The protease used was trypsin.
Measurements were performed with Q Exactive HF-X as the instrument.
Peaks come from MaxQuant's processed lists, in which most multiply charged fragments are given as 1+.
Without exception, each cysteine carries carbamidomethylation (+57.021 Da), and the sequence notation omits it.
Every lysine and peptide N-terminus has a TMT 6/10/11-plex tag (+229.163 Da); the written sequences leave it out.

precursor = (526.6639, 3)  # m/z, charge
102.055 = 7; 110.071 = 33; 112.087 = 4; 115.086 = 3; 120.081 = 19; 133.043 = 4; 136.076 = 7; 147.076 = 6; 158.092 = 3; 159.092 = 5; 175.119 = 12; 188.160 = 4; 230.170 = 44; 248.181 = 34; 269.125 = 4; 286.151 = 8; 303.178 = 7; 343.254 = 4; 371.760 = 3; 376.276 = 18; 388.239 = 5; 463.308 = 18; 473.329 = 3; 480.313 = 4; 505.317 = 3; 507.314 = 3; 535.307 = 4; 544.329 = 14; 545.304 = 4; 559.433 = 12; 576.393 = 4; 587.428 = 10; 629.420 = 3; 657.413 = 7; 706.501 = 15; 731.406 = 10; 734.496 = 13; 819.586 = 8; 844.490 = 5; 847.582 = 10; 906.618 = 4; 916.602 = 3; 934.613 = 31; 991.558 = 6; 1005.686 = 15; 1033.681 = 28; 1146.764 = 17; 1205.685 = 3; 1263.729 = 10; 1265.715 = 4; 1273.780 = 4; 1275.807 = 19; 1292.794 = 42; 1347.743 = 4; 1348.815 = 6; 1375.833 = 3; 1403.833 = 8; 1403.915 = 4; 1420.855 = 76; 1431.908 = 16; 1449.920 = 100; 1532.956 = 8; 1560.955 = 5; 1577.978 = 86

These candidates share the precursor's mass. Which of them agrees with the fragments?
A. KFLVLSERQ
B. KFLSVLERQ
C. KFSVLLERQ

The answer is KFLSVLERQ, option B. How many b and y ions match? 11 for A, 14 for B and 11 for C.

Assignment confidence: near certain
Fragment assignments: [(102.055, "imm. E"), (112.087, "imm. R-NH3"), (120.081, "imm. F"), (147.076, "y(1)+"), (230.170, "whole tag"), (286.151, "y(2)-NH3+"), (303.178, "y(2)+"), (545.304, "y(4)+"), (559.433, "a(1)+"), (587.428, "b(1)+"), (706.501, "a(2)+"), (731.406, "y(6)+"), (734.496, "b(2)+"), (819.586, "a(3)+"), (844.490, "y(7)+"), (847.582, "b(3)+"), (906.618, "a(4)+"), (916.602, "b(4)-H2O+"), (934.613, "b(4)+"), (991.558, "y(8)+"), (1005.686, "a(5)+"), (1033.681, "b(5)+"), (1146.764, "b(6)+"), (1275.807, "b(7)+"), (1403.915, "a(8)+"), (1431.908, "b(8)+"), (1577.978, "p+")]